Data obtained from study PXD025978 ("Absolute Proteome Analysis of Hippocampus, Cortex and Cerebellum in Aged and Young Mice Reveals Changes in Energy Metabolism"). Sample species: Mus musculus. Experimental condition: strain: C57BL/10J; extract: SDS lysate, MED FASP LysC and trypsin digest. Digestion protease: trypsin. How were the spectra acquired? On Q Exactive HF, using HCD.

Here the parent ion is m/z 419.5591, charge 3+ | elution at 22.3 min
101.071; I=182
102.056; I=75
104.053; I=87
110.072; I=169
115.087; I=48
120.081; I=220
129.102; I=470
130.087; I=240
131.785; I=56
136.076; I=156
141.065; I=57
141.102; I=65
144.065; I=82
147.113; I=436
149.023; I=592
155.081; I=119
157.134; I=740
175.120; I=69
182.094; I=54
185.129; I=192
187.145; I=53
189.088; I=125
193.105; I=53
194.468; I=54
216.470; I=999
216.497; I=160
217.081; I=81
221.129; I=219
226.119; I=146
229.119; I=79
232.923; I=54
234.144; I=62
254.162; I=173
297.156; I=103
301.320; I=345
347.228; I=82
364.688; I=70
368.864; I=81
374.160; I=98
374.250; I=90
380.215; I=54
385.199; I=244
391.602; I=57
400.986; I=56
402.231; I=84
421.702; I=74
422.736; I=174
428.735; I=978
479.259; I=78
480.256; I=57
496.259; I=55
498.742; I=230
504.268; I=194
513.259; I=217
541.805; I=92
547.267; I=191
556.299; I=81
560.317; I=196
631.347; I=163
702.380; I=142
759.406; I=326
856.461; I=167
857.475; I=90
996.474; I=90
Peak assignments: 102.056 [imm. E] | 129.102 [y1-H2O] | 130.087 [y1-NH3] | 147.113 [y1] | 157.134 [a2] | 185.129 [b2] | 226.119 [int PGA] | 297.156 [int PGAA] | 374.250 [y3] | 380.215 [y8++] | 428.735 [y9++] | 479.259 [y10++] | 547.267 [b12-NH3++] | 560.317 [y5] | 631.347 [y6] | 702.380 [y7] | 759.406 [y8] | 856.461 [y9]
Possible sequences:
1) ALDTPGAAGEARK - 99%
Modified residues: none; Precursor error: +2.7 ppm; Protein: Probable cysteine--tRNA ligase, mitochondrial (Cars2, Q8BYM8); Residues: 486-498; Species: Mus musculus; Cleavage: one end was not made by the enzyme